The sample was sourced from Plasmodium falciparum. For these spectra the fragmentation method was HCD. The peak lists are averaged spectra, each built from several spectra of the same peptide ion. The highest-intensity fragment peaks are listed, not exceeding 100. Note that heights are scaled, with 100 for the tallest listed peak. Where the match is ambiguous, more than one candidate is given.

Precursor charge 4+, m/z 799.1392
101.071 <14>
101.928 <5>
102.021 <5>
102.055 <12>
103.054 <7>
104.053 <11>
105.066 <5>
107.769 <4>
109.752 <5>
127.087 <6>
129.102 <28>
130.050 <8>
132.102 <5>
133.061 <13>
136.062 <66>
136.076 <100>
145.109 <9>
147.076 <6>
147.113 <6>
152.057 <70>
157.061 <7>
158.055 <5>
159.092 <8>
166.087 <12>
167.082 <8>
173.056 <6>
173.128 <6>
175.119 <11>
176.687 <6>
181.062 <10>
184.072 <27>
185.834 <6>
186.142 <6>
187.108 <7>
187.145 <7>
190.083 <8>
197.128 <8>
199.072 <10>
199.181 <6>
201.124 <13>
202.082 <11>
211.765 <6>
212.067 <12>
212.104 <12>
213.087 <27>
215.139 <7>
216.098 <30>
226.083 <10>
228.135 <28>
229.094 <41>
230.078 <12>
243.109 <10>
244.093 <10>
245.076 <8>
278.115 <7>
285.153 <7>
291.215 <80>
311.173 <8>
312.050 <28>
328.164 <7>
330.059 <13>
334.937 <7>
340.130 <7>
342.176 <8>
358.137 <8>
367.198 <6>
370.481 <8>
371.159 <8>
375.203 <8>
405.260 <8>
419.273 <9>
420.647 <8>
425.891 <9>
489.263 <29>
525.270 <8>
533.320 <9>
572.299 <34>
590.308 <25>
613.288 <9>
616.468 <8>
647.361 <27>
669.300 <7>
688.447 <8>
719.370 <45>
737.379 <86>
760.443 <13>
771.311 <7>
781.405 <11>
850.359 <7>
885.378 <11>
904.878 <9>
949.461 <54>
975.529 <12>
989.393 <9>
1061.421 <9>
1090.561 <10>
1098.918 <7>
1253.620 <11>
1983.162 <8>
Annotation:
291.215  y1
419.273  y2
533.320  y3
647.361  y4
760.443  y5
975.529  y8
1090.561  y9
1253.620  y10
489.263  b3
590.308  b4
737.379  b5
949.461  b7
572.299  b4-18
719.370  b5-18
216.098  internal GGT
230.078  internal DGG
342.176  internal LNN
101.071  imm Q
102.055  imm E
136.076  imm Y
145.109  tag ion
ID: (itraq4)-AC(cam)ITFPDFESASLAASQYDGGTLNNQK(itraq4)
Reliability: 90%
Other candidates: none
Elemental formula: C133[13C]6H213N35[15N]2O47S
Backbone bonds with an ion: 12 of 26
Order not shown by the fragments: A1-I3, P6-D7, F8-Q17, G20-T22